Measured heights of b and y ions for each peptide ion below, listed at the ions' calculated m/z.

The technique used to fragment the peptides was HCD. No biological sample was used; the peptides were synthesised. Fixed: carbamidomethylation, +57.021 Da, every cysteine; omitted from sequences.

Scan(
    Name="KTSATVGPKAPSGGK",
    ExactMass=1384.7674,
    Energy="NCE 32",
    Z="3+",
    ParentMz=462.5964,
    peaks=[(131.081,10,"y3^2"),(147.113,110,"y1"),(204.134,70,"y2"),(223.124,20,"y5^2"),(230.150,30,"b2"),(261.156,70,"y3"),(348.188,40,"y4"),(371.216,100,"y8^2"),(388.219,10,"b4"),(399.727,190,"y9^2"),(445.241,380,"y5"),(449.261,120,"y10^2"),(489.267,40,"b5"),(499.785,190,"y11^2"),(516.278,220,"y6"),(535.304,160,"y12^2"),(578.820,629,"y13^2"),(588.335,30,"b6"),(620.338,180,"b14^2"),(629.344,999,"y14^2"),(644.373,60,"y7"),(645.357,60,"b7"),(741.425,210,"y8"),(798.447,460,"y9"),(870.504,10,"b9"),(897.515,110,"y10"),(941.541,10,"b10"),(998.563,60,"y11"),(1069.600,20,"y12")]
)